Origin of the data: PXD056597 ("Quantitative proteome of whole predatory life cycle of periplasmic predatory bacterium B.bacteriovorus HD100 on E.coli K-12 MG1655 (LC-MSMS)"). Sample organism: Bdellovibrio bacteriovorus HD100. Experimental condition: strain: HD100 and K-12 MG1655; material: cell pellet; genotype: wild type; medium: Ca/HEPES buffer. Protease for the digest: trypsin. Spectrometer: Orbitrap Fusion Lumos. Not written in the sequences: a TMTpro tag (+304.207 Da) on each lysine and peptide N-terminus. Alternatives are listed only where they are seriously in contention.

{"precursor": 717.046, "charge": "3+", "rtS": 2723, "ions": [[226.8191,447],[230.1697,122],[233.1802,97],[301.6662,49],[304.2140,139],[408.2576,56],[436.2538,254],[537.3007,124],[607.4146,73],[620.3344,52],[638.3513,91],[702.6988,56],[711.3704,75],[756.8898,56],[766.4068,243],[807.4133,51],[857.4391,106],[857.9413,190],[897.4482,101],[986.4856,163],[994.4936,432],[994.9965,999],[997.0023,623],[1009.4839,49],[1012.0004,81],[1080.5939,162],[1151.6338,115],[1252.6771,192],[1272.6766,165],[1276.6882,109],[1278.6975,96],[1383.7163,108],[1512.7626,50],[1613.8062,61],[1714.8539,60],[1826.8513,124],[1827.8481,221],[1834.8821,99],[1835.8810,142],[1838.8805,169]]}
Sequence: MTTQMTASGAEEKR (99%)
Molecular formula: C76[13C]14H155N21[15N]4O30S2; Theoretical neutral mass: 2148.1164 Da; Share of listed intensity explained: 32%; Cleavages seen: 8 of 13; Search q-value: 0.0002; Source protein: Hypothetical zinc metalloprotease (Bd3787, Q6MGY2); Species: Bdellovibrio bacteriovorus; Order taken from the database: S8-E12, K13-R14
Fragment annotation:
ion	m/z
y2^2	304.2140
a1	408.2576
b1	436.2538
b2	537.3007
y2	607.4146
b3-H2O	620.3344
b3	638.3513
precursor-NH3^3	711.3704
b4	766.4068
y13^2	857.4391
y13^2 M+1	857.9413
b5	897.4482
y7	1080.5939
y8	1151.6338
y9	1252.6771
y10	1383.7163